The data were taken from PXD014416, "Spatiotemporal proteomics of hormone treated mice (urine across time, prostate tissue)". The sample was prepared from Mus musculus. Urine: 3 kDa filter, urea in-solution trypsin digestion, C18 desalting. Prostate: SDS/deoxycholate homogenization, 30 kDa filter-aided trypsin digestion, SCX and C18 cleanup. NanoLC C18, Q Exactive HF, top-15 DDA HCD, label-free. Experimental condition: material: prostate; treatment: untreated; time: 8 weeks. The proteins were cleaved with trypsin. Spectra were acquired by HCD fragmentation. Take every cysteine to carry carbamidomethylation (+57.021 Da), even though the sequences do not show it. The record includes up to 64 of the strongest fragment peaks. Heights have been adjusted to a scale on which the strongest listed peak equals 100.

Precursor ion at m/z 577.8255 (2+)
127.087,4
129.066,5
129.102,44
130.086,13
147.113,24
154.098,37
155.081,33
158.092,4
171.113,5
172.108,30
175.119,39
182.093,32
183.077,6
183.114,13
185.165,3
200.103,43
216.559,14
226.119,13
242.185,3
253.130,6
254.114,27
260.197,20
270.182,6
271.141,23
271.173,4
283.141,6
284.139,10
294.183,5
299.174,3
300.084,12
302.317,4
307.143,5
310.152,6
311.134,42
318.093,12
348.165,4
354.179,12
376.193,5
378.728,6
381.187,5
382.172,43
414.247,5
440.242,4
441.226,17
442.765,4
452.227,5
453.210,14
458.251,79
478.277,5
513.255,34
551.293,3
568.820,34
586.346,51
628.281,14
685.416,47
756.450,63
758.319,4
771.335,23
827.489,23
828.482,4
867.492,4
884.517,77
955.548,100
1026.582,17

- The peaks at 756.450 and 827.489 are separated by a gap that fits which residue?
  Peak-to-peak difference 71.039; matches alanine (A), residue mass 71.037.

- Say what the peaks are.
  m/z 175.119: y1
m/z 458.251: y3
m/z 586.346: y4
m/z 685.416: y5
m/z 756.450: y6
m/z 378.728: y6^2
m/z 827.489: y7
m/z 414.247: y7^2
m/z 884.517: y8
m/z 955.548: y9
m/z 478.277: y9^2
m/z 1026.582: y10
m/z 200.103: b2
m/z 271.141: b3
m/z 158.092: y1-NH3
m/z 440.242: y3-H2O
m/z 441.226: y3-NH3
m/z 867.492: y8-NH3
m/z 182.093: b2-H2O
m/z 183.077: b2-NH3
m/z 253.130: b3-H2O
m/z 254.114: b3-NH3
m/z 310.152: b4-H2O
m/z 311.134: b4-NH3
m/z 381.187: b5-H2O
m/z 382.172: b5-NH3
m/z 452.227: b6-H2O
m/z 453.210: b6-NH3
m/z 551.293: b7-H2O
m/z 172.108: a2
m/z 568.820: prec-H2O^2
m/z 129.066: internal-AG
m/z 171.113: internal-AV
m/z 284.139: internal-PW
m/z 299.174: internal-GAAV

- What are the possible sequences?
  1. QAAGAAVKPWR	almost certain, 99%

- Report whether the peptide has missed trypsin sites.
  The peptide contains none.

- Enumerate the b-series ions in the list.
  b2 and b3.

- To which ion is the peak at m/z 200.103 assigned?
  The ion b2 gives the peak at m/z 200.103; it corresponds to the first 2 residues (QA), charge 1+.

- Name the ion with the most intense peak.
  The peak at m/z 955.548 is the ion y9, which here means the last 9 residues (AGAAVKPWR), charge 1+.